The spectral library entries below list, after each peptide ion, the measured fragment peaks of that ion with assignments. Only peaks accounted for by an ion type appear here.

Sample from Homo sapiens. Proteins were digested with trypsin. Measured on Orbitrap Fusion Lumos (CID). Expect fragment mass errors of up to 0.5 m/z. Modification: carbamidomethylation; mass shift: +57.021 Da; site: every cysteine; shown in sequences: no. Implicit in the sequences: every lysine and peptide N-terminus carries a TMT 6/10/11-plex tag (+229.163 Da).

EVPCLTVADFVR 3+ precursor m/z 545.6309
353.70 28 [y6²⁺]
404.28 101 [y7²⁺ or y3-NH3]
414.78 112 [b5²⁺]
421.21 30 [y3]
456.26 135 [b6-H2O²⁺]
458.27 43 [b2]
460.86 29 [y8²⁺]
465.28 309 [b6²⁺]
505.83 999 [b7-H2O²⁺]
514.86 141 [b7²⁺]
536.24 137 [y4]
539.66 426 [p-H2O³⁺]
607.34 599 [y5]
608.30 75 [y5 13C]
681.39 30 [b10²⁺]
706.43 172 [y6]
707.29 29 [y6 13C]
715.39 91 [b4]
716.40 10 [b4 13C]
730.98 61 [b11²⁺]
807.43 145 [y7]
808.40 22 [y7 13C]
828.46 94 [b5]
829.41 13 [b5 13C]
911.49 45 [b6-H2O]
920.53 26 [y8]
929.44 31 [b6]
Reliability: 99%